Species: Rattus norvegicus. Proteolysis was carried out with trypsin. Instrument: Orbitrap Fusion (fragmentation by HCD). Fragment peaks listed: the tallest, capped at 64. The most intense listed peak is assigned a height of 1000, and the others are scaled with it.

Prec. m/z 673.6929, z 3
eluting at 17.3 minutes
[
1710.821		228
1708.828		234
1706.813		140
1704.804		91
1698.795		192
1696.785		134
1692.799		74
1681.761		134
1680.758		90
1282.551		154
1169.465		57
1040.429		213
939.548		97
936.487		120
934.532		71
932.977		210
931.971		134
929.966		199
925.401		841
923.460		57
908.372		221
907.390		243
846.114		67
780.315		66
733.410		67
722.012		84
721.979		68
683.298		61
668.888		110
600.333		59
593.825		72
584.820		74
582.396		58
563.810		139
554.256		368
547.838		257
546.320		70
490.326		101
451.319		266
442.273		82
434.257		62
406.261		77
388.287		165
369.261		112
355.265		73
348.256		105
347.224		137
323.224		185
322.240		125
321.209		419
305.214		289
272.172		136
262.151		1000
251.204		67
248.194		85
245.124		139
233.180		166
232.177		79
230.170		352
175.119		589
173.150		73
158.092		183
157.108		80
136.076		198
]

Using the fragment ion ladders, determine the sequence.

The 3+ precursor ion, m/z 673.6929, has neutral mass 2018.057 Da.

y ions in order from the C-terminus, measured from water plus a proton (19.018):
y1 175.119: +156.101 = R
y2 262.151: +87.032 = S
y4 554.256: +292.105 = tentatively E + Y, order unknown
y5 683.298: +129.042 = E
y7 925.401: +242.103 = tentatively N + Q, order unknown
y8 1040.429: +115.028 = D
y9 1169.465: +129.036 = E
y10 1282.551: +113.086 = L/I
From the last y ion up to MH+: 736.51 = K(+304.21) with the terminal +304.21

That gives (+304.21)-K(+304.21)LED{242.103}E{292.105}SR; these steps do not settle the rest. Leu and Ile weigh the same, so both are written L.

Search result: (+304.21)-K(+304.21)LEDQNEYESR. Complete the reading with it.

242.103 Da is QN, whose residues add up to 242.102.
292.105 Da is YE, whose residues add up to 292.106.
Total: 2018.057 Da calculated, 2018.057 Da from the precursor.

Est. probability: 0.99
Annotation: 136.076: immonium Y, 157.108: y1-H2O, 158.092: y1-NH3, 175.119: y1, 245.124: y2-NH3, 262.151: y2, 305.214: whole tag, 369.261: b1++, 490.326: b3++, 547.838: b4++, 554.256: y4, 668.888: b6++, 683.298: y5, 733.410: b7++, 780.315: y6-NH3, 907.390: y7-H2O, 908.372: y7-NH3, 925.401: y7, 1040.429: y8, 1169.465: y9, 1282.551: y10